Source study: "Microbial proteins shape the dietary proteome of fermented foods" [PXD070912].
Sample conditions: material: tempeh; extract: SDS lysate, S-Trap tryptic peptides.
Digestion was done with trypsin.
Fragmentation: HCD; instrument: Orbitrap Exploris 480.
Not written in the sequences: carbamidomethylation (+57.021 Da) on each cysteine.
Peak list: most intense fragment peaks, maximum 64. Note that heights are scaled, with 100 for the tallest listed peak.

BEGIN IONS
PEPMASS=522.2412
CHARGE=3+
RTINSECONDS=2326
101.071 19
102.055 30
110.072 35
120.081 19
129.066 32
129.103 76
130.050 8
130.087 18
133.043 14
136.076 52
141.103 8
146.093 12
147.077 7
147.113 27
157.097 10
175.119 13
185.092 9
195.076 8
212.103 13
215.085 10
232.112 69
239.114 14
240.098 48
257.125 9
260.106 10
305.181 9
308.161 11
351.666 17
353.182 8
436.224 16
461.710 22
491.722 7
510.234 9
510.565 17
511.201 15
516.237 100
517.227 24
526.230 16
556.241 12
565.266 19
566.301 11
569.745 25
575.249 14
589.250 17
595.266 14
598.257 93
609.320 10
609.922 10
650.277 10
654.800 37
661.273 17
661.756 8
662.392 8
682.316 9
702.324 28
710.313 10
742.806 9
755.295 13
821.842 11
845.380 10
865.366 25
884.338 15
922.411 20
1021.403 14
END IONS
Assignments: y1 = 147.11; y3 = 305.18; y4 = 436.22; y5 = 565.27; y6 = 702.32; y6 2+ = 351.67; y8 = 922.41; y8 2+ = 461.71; y9 2+ = 526.23; y10 2+ = 569.75; y11 2+ = 598.26; y12 2+ = 654.80; b2 = 257.13; y1-H2O = 129.10; y1-NH3 = 130.09; y9-H2O 2+ = 517.23; y11-H2O 2+ = 589.25; y13-NH3 2+ = 710.31; b2-H2O = 239.11; b2-NH3 = 240.10; b3-NH3 = 353.18; b7-H2O = 682.32; b8-H2O = 845.38; b9-H2O 2+ = 491.72; b10-H2O 2+ = 556.24; b12-H2O 2+ = 650.28; a1 = 101.07; prec-H2O 3+ = 516.24; E immonium = 102.06; H immonium = 110.07; Y immonium = 136.08
Candidates, best first: {"QQLGSEGYHEMGTK": "almost certain"}
Cleavages seen: 10 of 13
Neutral mass: 1563.702 Da